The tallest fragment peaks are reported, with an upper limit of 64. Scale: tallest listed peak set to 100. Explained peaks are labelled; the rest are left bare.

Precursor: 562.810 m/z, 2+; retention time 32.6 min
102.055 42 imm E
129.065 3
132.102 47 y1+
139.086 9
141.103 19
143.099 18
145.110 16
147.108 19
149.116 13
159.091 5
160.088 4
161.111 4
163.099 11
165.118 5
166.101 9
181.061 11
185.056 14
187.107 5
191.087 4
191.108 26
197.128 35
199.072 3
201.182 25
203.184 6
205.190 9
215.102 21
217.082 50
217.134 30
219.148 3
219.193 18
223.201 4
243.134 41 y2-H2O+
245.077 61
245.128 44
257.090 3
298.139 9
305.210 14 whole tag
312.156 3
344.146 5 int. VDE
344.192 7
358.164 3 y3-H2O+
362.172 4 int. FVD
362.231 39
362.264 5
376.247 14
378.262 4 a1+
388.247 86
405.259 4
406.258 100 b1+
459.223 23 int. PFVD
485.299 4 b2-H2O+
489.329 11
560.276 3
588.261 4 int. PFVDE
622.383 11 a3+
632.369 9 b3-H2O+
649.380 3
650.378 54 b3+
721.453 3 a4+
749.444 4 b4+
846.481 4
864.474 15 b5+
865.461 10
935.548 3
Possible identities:
#1 [iTRAQ8plex]-TPFVDEI (0.99)
PTMs: an iTRAQ 8-plex tag on the N-terminus
Chemical formula: C45[13C]7H81N10[15N]O16
Backbone bonds with an ion: 5 of 6
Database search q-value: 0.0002
From protein: Ubiquinol-cytochrome c reductase core protein 2b (A0A3Q1GZ43)
Neutral mass: 1123.605 Da

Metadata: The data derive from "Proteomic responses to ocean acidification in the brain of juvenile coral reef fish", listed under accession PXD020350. The sample derives from Acanthochromis polyacanthus. The sample: material: whole brain; time: juvenile, 5 weeks old; extract: protein, tryptic peptides, SCX fractionated; mixed channels: control and elevated CO2 (short-term, long-term, inter-generational) for sensitive and tolerant parental phenotypes. Proteins were digested with trypsin. What were the spectra measured on? Q Exactive HF.